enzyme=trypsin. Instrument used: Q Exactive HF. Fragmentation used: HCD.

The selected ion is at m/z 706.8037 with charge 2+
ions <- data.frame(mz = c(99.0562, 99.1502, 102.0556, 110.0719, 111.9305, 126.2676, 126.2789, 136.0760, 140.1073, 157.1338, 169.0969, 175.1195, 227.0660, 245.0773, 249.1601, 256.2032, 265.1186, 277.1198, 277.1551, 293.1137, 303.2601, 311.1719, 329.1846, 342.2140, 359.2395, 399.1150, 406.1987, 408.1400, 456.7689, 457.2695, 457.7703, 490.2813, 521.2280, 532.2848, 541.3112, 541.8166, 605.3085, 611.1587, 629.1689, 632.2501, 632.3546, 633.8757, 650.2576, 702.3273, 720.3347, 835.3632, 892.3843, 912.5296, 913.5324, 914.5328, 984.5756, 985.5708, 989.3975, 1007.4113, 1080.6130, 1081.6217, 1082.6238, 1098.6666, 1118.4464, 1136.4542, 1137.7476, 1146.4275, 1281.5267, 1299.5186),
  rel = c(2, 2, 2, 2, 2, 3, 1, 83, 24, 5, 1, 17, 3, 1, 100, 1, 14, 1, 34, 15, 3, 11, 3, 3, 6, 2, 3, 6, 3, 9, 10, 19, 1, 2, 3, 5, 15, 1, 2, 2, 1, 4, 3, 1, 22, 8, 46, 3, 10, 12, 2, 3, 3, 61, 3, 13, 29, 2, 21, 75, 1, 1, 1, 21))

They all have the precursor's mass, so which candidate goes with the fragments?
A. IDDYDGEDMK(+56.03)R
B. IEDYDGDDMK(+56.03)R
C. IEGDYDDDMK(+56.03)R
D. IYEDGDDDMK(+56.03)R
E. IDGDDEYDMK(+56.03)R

The answer is D, IYEDGDDDMK(+56.03)R. How many b and y ions match? 6 for A, 9 for B, 8 for C, 14 for D and 6 for E.

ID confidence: fairly confident
Ions assigned: imm. E at 102.0556, imm. Y at 136.0760, y1 at 175.1195, int ED-H2O at 227.0660, int ED at 245.0773, a2 at 249.1601, int YE-CO at 265.1186, b2 at 277.1551, int YE at 293.1137, y2-NH3 at 342.2140, y2 at 359.2395, b3 at 406.1987, int YED at 408.1400, y3 at 490.2813, b4 at 521.2280, y4 at 605.3085, y10 2+ at 650.2576, y5-H2O at 702.3273, y5 at 720.3347, y6 at 835.3632, y7 at 892.3843, y8-H2O at 989.3975, y8 at 1007.4113, y9-H2O at 1118.4464, y9 at 1136.4542, y10 at 1299.5186